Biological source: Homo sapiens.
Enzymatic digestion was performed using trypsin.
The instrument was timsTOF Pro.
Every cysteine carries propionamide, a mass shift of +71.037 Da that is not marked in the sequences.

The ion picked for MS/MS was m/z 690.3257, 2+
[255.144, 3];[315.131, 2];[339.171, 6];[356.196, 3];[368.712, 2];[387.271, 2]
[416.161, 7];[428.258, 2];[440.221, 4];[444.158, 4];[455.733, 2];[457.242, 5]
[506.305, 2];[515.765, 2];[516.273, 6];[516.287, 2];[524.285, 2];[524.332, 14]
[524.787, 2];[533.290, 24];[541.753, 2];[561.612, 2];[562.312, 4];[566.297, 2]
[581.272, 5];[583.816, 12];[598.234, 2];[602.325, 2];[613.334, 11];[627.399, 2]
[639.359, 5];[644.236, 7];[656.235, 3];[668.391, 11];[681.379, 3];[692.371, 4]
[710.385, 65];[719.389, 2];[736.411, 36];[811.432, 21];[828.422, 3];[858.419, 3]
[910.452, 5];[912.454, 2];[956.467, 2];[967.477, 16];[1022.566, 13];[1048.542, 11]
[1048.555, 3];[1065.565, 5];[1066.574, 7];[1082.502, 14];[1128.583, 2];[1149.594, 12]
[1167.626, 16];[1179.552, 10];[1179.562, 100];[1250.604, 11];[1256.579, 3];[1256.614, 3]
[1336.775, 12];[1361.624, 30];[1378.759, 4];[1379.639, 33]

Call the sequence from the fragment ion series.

In neutral form, the 2+ precursor at m/z 690.3257 has a mass of 1378.637 Da.

The y ladder begins at 19.018 (water plus a proton) and is read from the C-terminus:
y(n) 387.271: +368.253 = unidentified residues
y(n) 524.332: +137.061 = H
y(n) 639.359: +115.027 = D
y(n) 736.411: +97.052 = P
y(n) 910.452: +174.041 = C(+71.04)
y(n) 967.477: +57.025 = G
y(n) 1082.502: +115.025 = D
y(n) 1179.562: +97.060 = P
y(n) 1250.604: +71.042 = A
From: last y ion; to: whole peptide (MH+); difference: 129.04 = E

Partial sequence: EAPDGCPDH[368.253].

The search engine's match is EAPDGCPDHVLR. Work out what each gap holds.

368.253: VLR, 368.254 by calculation
Peptide mass: 1378.630 Da (calculated).

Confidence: 0.99
Fragment ions: y6²⁺ at 368.712, y3 at 387.271, PDGC internal at 444.158, y7²⁺ at 455.733, y4 at 524.332, y9²⁺ at 541.753, y10-H2O²⁺ at 581.272, y5 at 639.359, b6 at 644.236, PDGCPD internal at 656.235, y6-NH3 at 719.389, y6 at 736.411, y7 at 910.452, y8 at 967.477, y9 at 1082.502, y10 at 1179.562, y11 at 1250.604, parent at 1379.639